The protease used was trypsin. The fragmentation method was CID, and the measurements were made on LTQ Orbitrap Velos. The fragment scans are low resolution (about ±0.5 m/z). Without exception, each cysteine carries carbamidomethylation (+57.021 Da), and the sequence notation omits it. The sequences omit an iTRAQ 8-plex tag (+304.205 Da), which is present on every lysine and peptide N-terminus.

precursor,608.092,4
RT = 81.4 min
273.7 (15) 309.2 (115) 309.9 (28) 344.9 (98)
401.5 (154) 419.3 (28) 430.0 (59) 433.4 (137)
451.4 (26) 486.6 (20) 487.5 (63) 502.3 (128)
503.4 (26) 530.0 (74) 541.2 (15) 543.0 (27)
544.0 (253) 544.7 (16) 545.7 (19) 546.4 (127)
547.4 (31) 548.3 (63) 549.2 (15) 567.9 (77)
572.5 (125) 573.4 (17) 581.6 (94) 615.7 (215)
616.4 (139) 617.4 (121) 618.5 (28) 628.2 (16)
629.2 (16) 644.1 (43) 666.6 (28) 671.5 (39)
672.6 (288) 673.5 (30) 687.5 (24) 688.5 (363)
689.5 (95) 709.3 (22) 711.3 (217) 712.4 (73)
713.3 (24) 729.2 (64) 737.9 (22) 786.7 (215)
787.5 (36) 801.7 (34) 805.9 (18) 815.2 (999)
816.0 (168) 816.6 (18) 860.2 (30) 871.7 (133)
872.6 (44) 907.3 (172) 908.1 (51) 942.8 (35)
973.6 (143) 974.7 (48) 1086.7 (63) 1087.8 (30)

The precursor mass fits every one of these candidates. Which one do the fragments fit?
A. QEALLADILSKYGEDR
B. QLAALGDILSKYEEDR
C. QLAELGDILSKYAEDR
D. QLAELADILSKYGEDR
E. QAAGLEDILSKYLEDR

B, peptide QLAALGDILSKYEEDR. Matched b and y ions per candidate: 3 for A, 25 for B, 9 for C, 8 for D and 4 for E.

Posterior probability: 99%
What each peak is: 309.2: b3++; 344.9: b4++; 401.5: b5++; 419.3: y3+; 433.4: b1+; 544.0: b8++ or y11+++; 546.4: b2+; 547.4: b2+ M+1; 548.3: y4+; 549.2: y4+ M+1; 572.5: y6++; 581.6: y12+++; 644.1: b10++; 671.5: b4-NH3+; 672.6: y8++; 688.5: b4+; 689.5: b4+ M+1; 711.3: y5+; 712.4: y5+ M+1; 729.2: y9++; 786.7: y10++; 801.7: b5+; 815.2: y11++; 860.2: b11++; 871.7: y12++; 907.3: y13++; 973.6: b7+; 974.7: b7+ M+1; 1086.7: b8+; 1087.8: b8+ M+1